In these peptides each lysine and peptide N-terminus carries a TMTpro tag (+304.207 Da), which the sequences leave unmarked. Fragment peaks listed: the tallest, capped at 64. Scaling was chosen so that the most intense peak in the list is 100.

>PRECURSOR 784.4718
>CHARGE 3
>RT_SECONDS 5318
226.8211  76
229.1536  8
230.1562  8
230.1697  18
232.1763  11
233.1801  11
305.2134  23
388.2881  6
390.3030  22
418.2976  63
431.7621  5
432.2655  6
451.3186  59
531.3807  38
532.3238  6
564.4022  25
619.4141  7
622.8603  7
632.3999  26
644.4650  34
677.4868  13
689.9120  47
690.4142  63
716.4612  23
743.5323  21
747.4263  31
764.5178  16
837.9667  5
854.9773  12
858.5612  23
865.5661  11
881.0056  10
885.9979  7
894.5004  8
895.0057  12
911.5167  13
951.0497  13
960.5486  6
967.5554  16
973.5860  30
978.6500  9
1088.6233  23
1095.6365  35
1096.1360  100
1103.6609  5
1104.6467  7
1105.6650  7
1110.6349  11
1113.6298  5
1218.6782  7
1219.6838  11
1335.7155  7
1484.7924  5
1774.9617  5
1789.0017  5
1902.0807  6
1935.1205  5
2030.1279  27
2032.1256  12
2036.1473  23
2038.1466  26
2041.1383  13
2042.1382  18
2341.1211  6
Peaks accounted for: tag ion at 305.2134, a1 at 390.3030, b1 at 418.2976, y1 at 451.3186, b2 at 531.3807, y2 at 564.4022, b8(2+) at 622.8603, y8(2+) at 632.3999, b3 at 644.4650, y3 at 677.4868, y9(2+) at 689.9120, y9(2+) 13C at 690.4142, b4 at 743.5323, y10(2+) at 747.4263, y4 at 764.5178, b12(2+) at 837.9667, b5 at 858.5612, y5 at 865.5661, b13-NH3(2+) at 885.9979, b13(2+) at 894.5004, b13(2+) 13C at 895.0057, b14(2+) at 951.0497, y14(2+) at 967.5554, b6 at 973.5860, y6 at 978.6500
Assignment: ILLVDDDRELTSLLK
How sure: 99%
Modified residues: only the fixed ones
Theoretical neutral mass: 2350.3969 Da
Matched intensity: 51%
Order taken from the database: none

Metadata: Cleaved with trypsin. Data acquired on Orbitrap Fusion Lumos.